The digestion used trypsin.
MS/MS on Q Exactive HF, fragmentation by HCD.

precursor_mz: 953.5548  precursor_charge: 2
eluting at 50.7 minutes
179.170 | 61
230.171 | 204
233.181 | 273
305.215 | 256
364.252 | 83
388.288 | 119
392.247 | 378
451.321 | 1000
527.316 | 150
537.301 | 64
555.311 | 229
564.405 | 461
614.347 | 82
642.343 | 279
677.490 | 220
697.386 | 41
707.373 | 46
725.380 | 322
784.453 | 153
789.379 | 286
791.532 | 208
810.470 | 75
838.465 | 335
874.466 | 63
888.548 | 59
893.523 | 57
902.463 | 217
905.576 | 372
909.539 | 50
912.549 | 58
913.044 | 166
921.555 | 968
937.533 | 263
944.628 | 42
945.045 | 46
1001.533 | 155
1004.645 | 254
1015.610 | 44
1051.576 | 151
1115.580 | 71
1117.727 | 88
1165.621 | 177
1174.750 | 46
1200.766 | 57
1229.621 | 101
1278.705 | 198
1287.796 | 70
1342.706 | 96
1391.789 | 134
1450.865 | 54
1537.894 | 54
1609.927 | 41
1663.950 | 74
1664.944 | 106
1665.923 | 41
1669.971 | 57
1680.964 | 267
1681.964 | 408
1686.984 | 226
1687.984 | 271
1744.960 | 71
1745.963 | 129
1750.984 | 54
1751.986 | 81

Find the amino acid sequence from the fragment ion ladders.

Charge 2+ and m/z 953.5548 put the neutral mass of the precursor at 1905.095 Da.

y series, C-terminal residue first, counted from water plus a proton (19.018):
y1 451.321: +432.303 = K(+304.21)
y2 564.405: +113.084 = L/I
y3 677.490: +113.085 = L/I
y4 791.532: +114.042 = N
y5 905.576: +114.044 = N
y6 1004.645: +99.069 = V
y7 1117.727: +113.082 = L/I
MH+ minus the last y ion: 788.38 = a gap, not read here

b ladder as read from the N-terminus, with a proton (1.007) as the base:
b1 392.247: +391.240 = S with the terminal +304.21
b2 555.311: +163.064 = Y
b3 642.343: +87.032 = S
b4 789.379: +147.036 = M(+15.99)
b5 902.463: +113.084 = L/I
b6 1001.533: +99.070 = V
b7 1115.580: +114.047 = N
b8 1229.621: +114.041 = N
b9 1342.706: +113.085 = L/I
Beyond the last b ion, up to the whole peptide (MH+, less water): 545.39 = a gap, perhaps K(+304.21) + L/I

Assigned peptide [TMTpro]-SYSM[Oxidation]IVNNLLK[TMTpro], theoretical mass 1905.089 Da. The steps do not tell L from I, so the letters chosen there are not shown by the ladders.

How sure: confident, 99%
Labelled peaks: y1+ +K[TMTpro] at 451.321, y2+ +L at 564.405, y3+ +L at 677.490, y4+ +N at 791.532, y5+ +N at 905.576, y6+ +V at 1004.645, y7+ +I at 1117.727, b1+ +[TMTpro]-S at 392.247, b2+ +Y at 555.311, b3+ +S at 642.343, b4+ +M[Oxidation] at 789.379, b5+ +I at 902.463, b6+ +V at 1001.533, b7+ +N at 1115.580, b8+ +N at 1229.621, b9+ +L at 1342.706, y5-NH3+ at 888.548, y8-CH4SO+ at 1200.766, y9-CH4SO+ at 1287.796, y10-CH4SO+ at 1450.865, b2-H2O+ at 537.301, b4-CH4SO+ at 725.380, b5-CH4SO+ at 838.465, b6-CH4SO+ at 937.533, b7-CH4SO+ at 1051.576, b8-CH4SO+ at 1165.621, b9-CH4SO+ at 1278.705, b10-CH4SO+ at 1391.789, a1+ at 364.252, a2+ at 527.316, a3+ at 614.347, a5+ at 874.466, precursor-CH4SO++ at 921.555, precursor-NH3++ at 945.045, tag ion at 305.215